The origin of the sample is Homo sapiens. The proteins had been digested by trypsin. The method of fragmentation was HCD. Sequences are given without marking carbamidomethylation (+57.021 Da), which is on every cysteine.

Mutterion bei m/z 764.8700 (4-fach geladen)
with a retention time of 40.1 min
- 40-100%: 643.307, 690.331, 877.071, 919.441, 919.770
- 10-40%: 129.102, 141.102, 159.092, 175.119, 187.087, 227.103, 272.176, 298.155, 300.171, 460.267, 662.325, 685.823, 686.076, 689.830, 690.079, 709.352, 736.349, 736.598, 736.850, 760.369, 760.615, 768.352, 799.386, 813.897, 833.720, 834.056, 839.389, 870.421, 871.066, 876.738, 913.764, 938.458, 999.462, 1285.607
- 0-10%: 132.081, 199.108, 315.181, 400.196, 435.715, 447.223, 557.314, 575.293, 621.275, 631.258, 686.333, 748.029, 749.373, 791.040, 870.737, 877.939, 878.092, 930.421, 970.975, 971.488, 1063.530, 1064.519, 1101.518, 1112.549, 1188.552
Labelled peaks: 175.119 -> y1 +R | 460.267 -> y3 +WV | 575.293 -> y4 +D | 662.325 -> y5 +S | 799.386 -> y6 +H | 400.196 -> y6^2 | 870.421 -> y7 +A | 435.715 -> y7^2 | 999.462 -> y8 +E | 1112.549 -> y9 +L | 749.373 -> y12^2 +EQK | 813.897 -> y13^2 +E | 877.939 -> y14^2 +K | 970.975 -> y15^2 +W | 1063.530 -> y17^2 +GQ | 709.352 -> y17^3 | 833.720 -> y20^3 +EED | 876.738 -> y21^3 +E | 919.441 -> y22^3 +K | 689.830 -> y22^4 | 736.349 -> y23^4 +W | 300.171 -> b2 +LW | 930.421 -> b7 | 686.333 -> b16^3 | 272.176 -> a2 | 760.369 -> prec-17^4 | 159.092 -> immonium W | 690.079 -> y22^4 iso1 | 690.331 -> y22^4 iso2 | 736.598 -> y23^4 iso1 | 736.850 -> y23^4 iso2 | 760.615 -> prec-17^4 iso1 | 834.056 -> y20^3 iso1 | 877.071 -> y21^3 iso1 | 919.770 -> y22^3 iso1
Top hit: LWKEEEDGQWKEEQKLEAHSDWVR via the M+1 peak (probable)
Mods: none; Chemical formula: C136H199N37O44; Theoretical neutral mass: 3054.4472 Da; Explained intensity: 64%; Order not fixed by the main ion series: E5-D7, G8-Q9, E13-K15, W22-V23